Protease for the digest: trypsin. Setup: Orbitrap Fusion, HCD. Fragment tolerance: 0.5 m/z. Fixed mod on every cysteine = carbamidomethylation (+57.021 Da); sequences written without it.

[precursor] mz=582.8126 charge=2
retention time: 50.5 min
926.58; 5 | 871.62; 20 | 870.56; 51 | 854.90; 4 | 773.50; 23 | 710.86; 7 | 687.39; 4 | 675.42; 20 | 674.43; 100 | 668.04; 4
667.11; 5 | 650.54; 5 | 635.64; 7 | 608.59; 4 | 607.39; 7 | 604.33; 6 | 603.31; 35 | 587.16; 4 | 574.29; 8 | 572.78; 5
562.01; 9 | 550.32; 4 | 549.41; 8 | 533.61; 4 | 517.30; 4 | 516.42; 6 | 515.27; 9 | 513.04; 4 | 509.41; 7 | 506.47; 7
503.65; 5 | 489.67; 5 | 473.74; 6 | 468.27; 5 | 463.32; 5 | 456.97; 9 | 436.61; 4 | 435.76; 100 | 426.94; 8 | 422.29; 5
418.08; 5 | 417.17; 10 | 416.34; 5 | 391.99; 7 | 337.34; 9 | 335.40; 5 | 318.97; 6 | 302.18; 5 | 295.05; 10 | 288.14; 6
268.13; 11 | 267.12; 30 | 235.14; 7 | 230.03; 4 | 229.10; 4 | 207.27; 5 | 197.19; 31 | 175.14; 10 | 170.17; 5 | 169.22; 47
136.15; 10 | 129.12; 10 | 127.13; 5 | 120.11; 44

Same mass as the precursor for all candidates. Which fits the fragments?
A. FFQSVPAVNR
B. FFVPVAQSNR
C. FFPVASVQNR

Answer: C
Ion types: b and y; matched: 5 for A, 8 for B and 14 for C.

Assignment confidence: 99%
Peak assignments: y1 at 175.14 | a2 at 267.12 | b2 at 295.05 | y3 at 417.17 | y8^2 at 435.76 | a4 at 463.32 | y5 at 603.31 | y5 M+1 at 604.33 | y6 at 674.43 | y6 M+1 at 675.42 | y7 at 773.50 | y8 at 870.56 | y8 M+1 at 871.62